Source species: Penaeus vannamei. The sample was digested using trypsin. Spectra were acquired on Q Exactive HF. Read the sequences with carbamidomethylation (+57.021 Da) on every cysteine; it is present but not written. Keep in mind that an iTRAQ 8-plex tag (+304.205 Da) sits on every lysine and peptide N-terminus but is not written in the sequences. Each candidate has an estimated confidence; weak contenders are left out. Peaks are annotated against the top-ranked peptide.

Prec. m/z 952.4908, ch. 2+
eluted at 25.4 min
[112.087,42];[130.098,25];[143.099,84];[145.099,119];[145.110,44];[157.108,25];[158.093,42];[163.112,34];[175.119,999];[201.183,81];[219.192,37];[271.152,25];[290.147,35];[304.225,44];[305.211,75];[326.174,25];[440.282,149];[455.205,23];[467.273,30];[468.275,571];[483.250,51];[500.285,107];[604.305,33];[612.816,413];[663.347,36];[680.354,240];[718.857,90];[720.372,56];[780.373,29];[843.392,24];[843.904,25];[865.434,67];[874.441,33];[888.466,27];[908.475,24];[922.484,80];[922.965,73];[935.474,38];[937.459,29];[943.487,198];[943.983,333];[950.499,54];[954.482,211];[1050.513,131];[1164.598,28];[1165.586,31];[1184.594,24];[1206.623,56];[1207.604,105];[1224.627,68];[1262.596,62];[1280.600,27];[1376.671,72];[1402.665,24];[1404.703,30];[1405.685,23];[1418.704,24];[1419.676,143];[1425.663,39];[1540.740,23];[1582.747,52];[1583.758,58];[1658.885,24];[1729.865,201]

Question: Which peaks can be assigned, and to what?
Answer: 112.09 (imm R-NH3) | 157.11 (y1-H2O) | 158.09 (y1-NH3) | 175.12 (y1) | 271.15 (internal NR) | 290.15 (y2) | 305.21 (tag ion) | 326.17 (internal PLD) | 440.28 (a1) | 455.21 (internal PHGY) | 468.28 (b1) | 500.29 (y4) | 604.31 (y10-NH3 2+) | 612.82 (y10 2+) | 663.35 (y5) | 680.35 (b3) | 718.86 (y12 2+) | 720.37 (y6) | 865.43 (b12 2+) | 937.46 (y8-NH3) | 943.49 (precursor-H2O 2+) | 943.98 (precursor-NH3 2+) | 950.50 (b5) | 954.48 (y8) | 1206.62 (y10-H2O) | 1207.60 (y10-NH3) | 1224.63 (y10) | 1404.70 (b9) | 1418.70 (y12-H2O) | 1419.68 (y12-NH3) | 1729.87 (b12)

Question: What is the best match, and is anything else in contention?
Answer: YPDNRPHGYPLDR
Estimated confidence: 99%

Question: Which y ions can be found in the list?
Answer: y1, y2, y4, y5, y6, y8, y10 and y12.

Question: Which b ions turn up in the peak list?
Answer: b1, b3, b5, b9 and b12.

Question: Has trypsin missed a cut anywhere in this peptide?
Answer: No missed cleavages.

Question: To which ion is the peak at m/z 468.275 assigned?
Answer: m/z 468.275: b1, the first residue (Y), charge 1+.